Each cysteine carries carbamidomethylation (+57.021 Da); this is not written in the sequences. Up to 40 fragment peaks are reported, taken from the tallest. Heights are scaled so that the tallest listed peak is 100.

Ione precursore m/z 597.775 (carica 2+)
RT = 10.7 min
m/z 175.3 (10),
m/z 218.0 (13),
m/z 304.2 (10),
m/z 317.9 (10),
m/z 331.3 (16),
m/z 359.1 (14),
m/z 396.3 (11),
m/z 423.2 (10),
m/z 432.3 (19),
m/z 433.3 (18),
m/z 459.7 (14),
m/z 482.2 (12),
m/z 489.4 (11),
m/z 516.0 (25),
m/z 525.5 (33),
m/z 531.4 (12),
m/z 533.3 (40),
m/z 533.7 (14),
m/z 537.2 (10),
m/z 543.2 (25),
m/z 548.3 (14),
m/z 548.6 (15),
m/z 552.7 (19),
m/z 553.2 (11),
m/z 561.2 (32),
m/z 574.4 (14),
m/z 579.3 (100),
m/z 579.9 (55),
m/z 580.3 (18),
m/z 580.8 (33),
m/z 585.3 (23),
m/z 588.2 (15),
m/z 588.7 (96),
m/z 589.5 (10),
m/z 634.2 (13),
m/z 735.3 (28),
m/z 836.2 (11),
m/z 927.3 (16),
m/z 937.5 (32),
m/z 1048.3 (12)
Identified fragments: 218.0 = y2, 317.9 = y6^2, 331.3 = a4, 359.1 = b4, 432.3 = a5, 533.3 = y5, 533.7 = y10^2, 543.2 = b6-18, 561.2 = b6, 588.7 = parent-18^2, 634.2 = y6, 735.3 = y7, 836.2 = y8, 937.5 = y9, 1048.3 = b11
Proposed peptides:
1. GAETTTTDAEAK 99%
Formula: C47H79N13O23
Monoisotopic mass: 1193.5412 Da
Explained intensity: 42%
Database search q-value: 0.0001
Protein's organism: Prymnesium parvum

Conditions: The sample was taken from Prymnesium parvum. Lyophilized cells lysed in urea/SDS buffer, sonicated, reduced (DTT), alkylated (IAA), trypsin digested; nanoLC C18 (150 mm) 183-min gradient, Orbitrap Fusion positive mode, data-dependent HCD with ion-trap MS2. Sample conditions: strain: 12B1; material: lyophilized cell pellet; extract: tryptic peptides (urea/SDS lysate). Digestion enzyme: trypsin. MS/MS on Orbitrap Fusion, fragmentation by CID. MS2 resolution: low (0.5 m/z tolerance).